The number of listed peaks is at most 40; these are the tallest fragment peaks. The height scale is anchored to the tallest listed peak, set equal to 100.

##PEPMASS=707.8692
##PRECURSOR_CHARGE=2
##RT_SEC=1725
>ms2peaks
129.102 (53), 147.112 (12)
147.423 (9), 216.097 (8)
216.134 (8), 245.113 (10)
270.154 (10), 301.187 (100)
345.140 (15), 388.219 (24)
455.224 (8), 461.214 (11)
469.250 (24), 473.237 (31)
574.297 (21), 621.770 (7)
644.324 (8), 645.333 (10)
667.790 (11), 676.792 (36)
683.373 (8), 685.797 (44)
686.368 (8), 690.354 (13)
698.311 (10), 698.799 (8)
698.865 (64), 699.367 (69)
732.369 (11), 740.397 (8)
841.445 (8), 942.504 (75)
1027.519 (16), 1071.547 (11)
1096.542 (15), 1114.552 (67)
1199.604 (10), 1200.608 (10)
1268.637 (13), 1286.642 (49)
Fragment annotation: 147.112 = y1, 301.187 = y3, 388.219 = y4, 574.297 = y5, 645.333 = y6, 732.369 = y7, 942.504 = y9, 1071.547 = y10, 1199.604 = y11, 1286.642 = y12, 216.134 = b2, 473.237 = b4, 683.373 = b6, 841.445 = b8, 1027.519 = b9, 1114.552 = b10, 1268.637 = b12, 129.102 = y1-H2O, 455.224 = b4-H2O, 1096.542 = b10-H2O, 698.865 = parent-H2O++, 216.097 = internal SQ, 345.140 = internal SQE, 699.367 = parent-H2O++ M+1, 1200.608 = y11 M+1
Sequence: KSQEPLSAWSPGK
Estimated probability: 99%
Modifications: none | Chemical formula: C63H99N17O20 | Theoretical neutral mass: 1413.7252 Da | Explained intensity: 76% | Neutral mass: 1413.724 Da

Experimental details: Sample details: run type: standard. Fragmentation | HCD. The sample consists of synthetic peptides.